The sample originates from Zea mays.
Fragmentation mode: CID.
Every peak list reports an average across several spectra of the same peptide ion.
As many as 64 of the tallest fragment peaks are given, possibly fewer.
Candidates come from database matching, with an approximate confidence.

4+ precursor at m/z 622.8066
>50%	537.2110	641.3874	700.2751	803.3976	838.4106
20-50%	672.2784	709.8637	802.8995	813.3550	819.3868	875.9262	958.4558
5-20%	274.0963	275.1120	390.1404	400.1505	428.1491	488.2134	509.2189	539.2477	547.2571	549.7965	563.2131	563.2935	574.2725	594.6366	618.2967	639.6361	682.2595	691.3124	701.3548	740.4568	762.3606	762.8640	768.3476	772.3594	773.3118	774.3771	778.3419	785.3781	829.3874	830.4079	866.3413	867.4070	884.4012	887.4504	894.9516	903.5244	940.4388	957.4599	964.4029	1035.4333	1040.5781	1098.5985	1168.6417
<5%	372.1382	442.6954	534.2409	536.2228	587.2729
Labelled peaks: y6 = 641.3874, y7 = 740.4568, y8 = 903.5244, y9 = 1040.5781, y11 = 1168.6417, y13++ = 709.8637, y14++ = 774.3771, y15++ = 802.8995, y16++ = 838.4106, y17++ = 894.9516, b2 = 275.1120, b3 = 390.1404, b4 = 537.2110, b5 = 700.2751, b6 = 813.3550, b7 = 884.4012, b7++ = 442.6954, y13-NH3++ = 701.3548, y16-H2O++ = 829.3874, b3-H2O = 372.1382, b5-H2O = 682.2595, a4 = 509.2189, a5 = 672.2784, prec-H2O++++ = 618.2967, int(GES) = 274.0963, int(HDF) = 400.1505, int(DFYL) = 539.2477, int(HDFY) = 563.2131, y15++ isotope = 803.3976
Top candidate: HHDFYLAGESYAGHYVPQLGVK
Probability: 99%
Next best: none found
Chemical formula: C116H162N30O32
Calculated monoisotopic mass: 2487.1971 Da
Intensity explained: 64%
Bond coverage: 13 of 21